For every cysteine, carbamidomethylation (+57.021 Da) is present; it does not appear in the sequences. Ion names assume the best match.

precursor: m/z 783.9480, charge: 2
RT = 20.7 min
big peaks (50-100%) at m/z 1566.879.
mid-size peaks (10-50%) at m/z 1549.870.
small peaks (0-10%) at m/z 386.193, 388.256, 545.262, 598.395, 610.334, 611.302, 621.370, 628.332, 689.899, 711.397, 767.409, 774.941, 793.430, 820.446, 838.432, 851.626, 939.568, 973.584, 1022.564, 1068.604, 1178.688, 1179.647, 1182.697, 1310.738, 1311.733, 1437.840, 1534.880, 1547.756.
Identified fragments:
  774.941 p-H2O++
  939.568 y9
  1068.604 y10
  611.302 b5-NH3
  388.256 y3
  598.395 y5
  838.432 b8-NH3
  628.332 b5
  1311.733 y12 isotope
  1310.738 y12
  1179.647 b11
Best hit: QKELEGVANPILQK
Certainty: highly likely, 90%
Molecular formula: C69H119N19O22; Theoretical neutral mass: 1565.8777 Da; Precursor mass error: +2.4 ppm; Bond coverage: 5 of 13; Order not shown by the fragments: Q1-K2, E3-L4, G6-N9, P10-I11, L12-K14

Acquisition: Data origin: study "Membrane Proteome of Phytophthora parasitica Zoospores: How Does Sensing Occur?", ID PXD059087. Sample source (organism): Phytophthora nicotianae. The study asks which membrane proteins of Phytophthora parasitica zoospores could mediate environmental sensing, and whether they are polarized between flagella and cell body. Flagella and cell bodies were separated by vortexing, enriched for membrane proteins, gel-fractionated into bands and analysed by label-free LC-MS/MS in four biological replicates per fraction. Experimental condition: material: zoospore cell body membrane fraction; time: zoospore stage; medium: V8 liquid medium, then 2% water agar for 7 days, zoospores released in water; extract: membrane-enriched (Mem-PER), SDS-PAGE gel band in-gel tryptic digest. Digested with trypsin. The peptides were measured on timsTOF Pro.